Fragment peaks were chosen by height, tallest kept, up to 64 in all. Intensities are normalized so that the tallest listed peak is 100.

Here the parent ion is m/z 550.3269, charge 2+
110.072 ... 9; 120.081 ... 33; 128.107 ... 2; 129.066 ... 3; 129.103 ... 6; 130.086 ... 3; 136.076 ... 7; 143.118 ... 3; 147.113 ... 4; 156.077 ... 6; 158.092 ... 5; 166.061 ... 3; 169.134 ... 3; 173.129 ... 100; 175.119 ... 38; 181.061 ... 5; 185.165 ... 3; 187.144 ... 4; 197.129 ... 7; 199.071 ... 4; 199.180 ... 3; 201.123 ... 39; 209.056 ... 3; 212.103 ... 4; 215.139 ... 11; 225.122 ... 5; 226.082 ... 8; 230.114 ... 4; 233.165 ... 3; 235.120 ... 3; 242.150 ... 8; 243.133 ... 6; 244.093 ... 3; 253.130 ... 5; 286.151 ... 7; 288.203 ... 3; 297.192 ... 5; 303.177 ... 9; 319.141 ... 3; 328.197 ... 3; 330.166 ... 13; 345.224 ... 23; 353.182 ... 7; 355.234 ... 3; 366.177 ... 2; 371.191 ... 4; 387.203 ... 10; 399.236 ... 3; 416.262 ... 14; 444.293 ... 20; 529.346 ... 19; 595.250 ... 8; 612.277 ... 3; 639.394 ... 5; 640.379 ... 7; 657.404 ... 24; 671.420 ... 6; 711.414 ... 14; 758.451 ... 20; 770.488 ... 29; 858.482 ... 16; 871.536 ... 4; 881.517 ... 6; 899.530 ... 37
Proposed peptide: SLELQLLQR - 99%
Molecular formula: C48H86N14O15
Monoisotopic mass: 1098.6397 Da
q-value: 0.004
Neutral mass: 1098.639 Da
Peptide ends: one end was not made by the enzyme
Fragment ions:
y1-NH3: 158.092
a2: 173.129
y1: 175.119
b2: 201.123
int(LE-CO): 215.139
int(LE-H2O): 225.122
int(LQ): 242.150
int(LE): 243.133
y2-NH3: 286.151
y2: 303.177
b3: 330.166
int(ELQ-H2O): 353.182
int(LQL): 355.234
int(ELQ): 371.191
y3-NH3: 399.236
y3: 416.262
y4: 529.346
y5-NH3: 640.379
y5: 657.404
y6: 770.488
y7-H2O: 881.517
y7: 899.530

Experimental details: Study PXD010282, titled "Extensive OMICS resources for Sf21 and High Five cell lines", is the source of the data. Species in the dataset: Spodoptera frugiperda and Trichoplusia ni. Sample conditions: strain: Sf21; material: cells; extract: tryptic peptides, high pH reversed-phase prefractionated; method: MaxQuant Andromeda peak list, HCD FTMS. enzyme=trypsin. Peaks come from MaxQuant's processed lists, in which most multiply charged fragments are given as 1+.